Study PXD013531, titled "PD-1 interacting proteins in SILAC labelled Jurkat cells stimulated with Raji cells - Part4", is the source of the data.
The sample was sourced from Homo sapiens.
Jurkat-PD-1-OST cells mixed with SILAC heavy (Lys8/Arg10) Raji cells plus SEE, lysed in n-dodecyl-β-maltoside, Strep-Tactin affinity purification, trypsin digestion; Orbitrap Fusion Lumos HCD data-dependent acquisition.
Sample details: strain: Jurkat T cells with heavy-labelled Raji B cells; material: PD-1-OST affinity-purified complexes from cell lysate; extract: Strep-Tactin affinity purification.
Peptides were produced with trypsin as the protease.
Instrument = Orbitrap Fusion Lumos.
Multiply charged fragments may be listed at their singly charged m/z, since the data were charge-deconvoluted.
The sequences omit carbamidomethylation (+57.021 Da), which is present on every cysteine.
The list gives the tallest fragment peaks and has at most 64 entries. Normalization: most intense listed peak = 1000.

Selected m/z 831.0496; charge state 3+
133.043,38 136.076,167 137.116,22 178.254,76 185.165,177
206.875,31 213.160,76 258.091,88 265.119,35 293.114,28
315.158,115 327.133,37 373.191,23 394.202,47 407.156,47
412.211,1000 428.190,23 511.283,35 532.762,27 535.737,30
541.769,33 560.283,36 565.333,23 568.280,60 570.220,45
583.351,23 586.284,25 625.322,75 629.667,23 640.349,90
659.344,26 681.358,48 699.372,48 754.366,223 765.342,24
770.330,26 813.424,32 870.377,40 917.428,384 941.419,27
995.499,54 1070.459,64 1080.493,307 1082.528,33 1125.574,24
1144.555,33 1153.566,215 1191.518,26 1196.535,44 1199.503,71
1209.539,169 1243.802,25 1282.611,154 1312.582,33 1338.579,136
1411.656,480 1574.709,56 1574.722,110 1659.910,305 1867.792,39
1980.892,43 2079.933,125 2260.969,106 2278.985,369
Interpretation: VLCTR[Label:13C(6)15N(4)]PSGNSAEEYYENVPCK[Label:13C(6)15N(2)] (very high)
Formula: C92[13C]12H161N23[15N]6O37S2
Monoisotopic mass: 2490.1274 Da
Explained intensity: 80%
Bond coverage: 15 of 20
Protein: Germinal center-associated signaling and motility protein (GCSAM, Q8N6F7)
Taxon: Homo sapiens
Explained peaks:
- 412.211: y3
- 1411.656: b13
- 917.428: y7
- 2278.985: y19
- 1080.493: y8
- 754.366: y6
- 1153.566: b11
- 185.165: a2
- 1209.539: y9
- 136.076: immonium Y
- 1282.611: b12
- 1338.579: y10
- 2079.933: b18
- 315.158: y2
- 2260.969: y19-H2O
- 640.349: b5
- 258.091: int. PC
- 213.160: b2
- 625.322: y5
- 568.280: b11-H2O^2
- 1574.709: b14
- 995.499: b9
- 394.202: y3-H2O
- 407.156: int. YEN
- 570.220: int. YYEN
- 1196.535: y20^2
- 133.043: immonium C(cam)
- 327.133: int. YY
- 511.283: y4
- 265.119: int. EY-CO
- 541.769: b10^2
- 1082.528: b10
- 293.114: int. EY
- 532.762: b10-H2O^2
- 1191.518: y9-H2O
- 1125.574: a11
- 373.191: b3
- 137.116: y1-H2O